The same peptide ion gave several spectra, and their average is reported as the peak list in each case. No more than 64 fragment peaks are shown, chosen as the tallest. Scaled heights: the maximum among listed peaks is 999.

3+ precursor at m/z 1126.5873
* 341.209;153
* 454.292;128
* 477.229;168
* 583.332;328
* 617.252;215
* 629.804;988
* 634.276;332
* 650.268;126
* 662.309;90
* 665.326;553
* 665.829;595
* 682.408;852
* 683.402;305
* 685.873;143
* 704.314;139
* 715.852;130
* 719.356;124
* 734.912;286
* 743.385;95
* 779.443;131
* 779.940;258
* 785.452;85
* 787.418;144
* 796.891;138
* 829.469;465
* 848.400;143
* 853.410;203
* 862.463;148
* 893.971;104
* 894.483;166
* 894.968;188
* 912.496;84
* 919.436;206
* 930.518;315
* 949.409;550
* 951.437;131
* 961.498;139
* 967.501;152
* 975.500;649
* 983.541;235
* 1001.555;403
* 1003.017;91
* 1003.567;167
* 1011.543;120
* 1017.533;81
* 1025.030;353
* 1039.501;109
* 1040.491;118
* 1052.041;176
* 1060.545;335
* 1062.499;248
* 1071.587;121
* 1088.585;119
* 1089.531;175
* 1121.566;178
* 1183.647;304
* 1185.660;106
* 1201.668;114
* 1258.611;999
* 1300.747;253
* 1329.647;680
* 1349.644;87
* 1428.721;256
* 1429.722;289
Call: LQVLEVFTASIVSVADNYVAPVIDDLESSGAR
P(correct): 99%
Next best: none
Mods: none; Chemical formula: C150H241N37O51; Theoretical neutral mass: 3376.7402 Da; Matched intensity: 60%; Cleavages seen: 18 of 31
Ions assigned: 477.229: y5 | 719.356: y7 | 949.409: y9 | 1062.499: y10 | 1258.611: y12 | 629.804: y12²⁺ | 1329.647: y13 | 665.326: y13²⁺ | 1428.721: y14 | 853.410: y16²⁺ | 1039.501: y20²⁺ | 341.209: b3 | 454.292: b4 | 583.332: b5 | 682.408: b6 | 829.469: b7 | 930.518: b8 | 1001.555: b9 | 1088.585: b10 | 1201.668: b11 | 1300.747: b12 | 912.496: b8-H2O | 983.541: b9-H2O | 1183.647: b11-H2O | 665.829: y13²⁺ iso1 | 683.402: b6 iso1 | 1429.722: y14 iso1

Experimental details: organism=Zea mays. Fragmented using CID.